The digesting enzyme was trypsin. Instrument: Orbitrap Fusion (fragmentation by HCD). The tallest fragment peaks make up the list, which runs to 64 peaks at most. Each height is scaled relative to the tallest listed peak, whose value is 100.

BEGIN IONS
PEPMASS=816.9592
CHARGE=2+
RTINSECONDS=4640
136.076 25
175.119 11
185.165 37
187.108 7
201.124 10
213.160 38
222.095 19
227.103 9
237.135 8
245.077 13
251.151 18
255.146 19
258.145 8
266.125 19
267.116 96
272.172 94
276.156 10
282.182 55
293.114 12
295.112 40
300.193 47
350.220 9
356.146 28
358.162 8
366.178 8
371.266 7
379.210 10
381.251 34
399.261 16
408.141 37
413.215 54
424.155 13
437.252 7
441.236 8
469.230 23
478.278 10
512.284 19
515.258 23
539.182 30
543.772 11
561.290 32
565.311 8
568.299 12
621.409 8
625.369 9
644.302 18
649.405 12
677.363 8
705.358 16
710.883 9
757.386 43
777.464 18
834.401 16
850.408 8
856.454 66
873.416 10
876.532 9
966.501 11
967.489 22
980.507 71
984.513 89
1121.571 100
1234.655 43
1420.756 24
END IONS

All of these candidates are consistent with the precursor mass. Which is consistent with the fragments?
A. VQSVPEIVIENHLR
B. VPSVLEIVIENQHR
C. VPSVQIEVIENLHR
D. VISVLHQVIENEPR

VISVLHQVIENEPR, choice D. b and y ions that find a matching peak: 1 for A, 1 for B, 1 for C and 18 for D.

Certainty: firm
Fragment ions: y1 = 175.12 | y2 = 272.17 | y4 = 515.26 | y5 = 644.30 | y6 = 757.39 | y7 = 856.45 | y8 = 984.51 | y9 = 1121.57 | y9 2+ = 561.29 | y10 = 1234.66 | y12 = 1420.76 | y12 2+ = 710.88 | b2 = 213.16 | b3 = 300.19 | b4 = 399.26 | b6 = 649.41 | b7 = 777.46 | b8 = 876.53 | y2-NH3 = 255.15 | y8-H2O = 966.50 | y8-NH3 = 967.49 | b3-H2O = 282.18 | b4-H2O = 381.25 | a2 = 185.17 | a4 = 371.27 | a6 = 621.41 | internal SV = 187.11 | internal IS = 201.12 | internal EP = 227.10 | internal LH = 251.15 | internal HQ = 266.13 | internal VLH = 350.22 | internal LHQ = 379.21 | internal SVLH = 437.25 | internal VLHQ = 478.28
Probable second peptide in the scan: MYEDIPEEIVHEK (2+, m/z 816.39): y2 = 276.16 | b2 = 295.11 | y3 = 413.22 | b3 = 424.16 | y4 = 512.28 | b4 = 539.18 | y5 = 625.37 | y8 = 980.51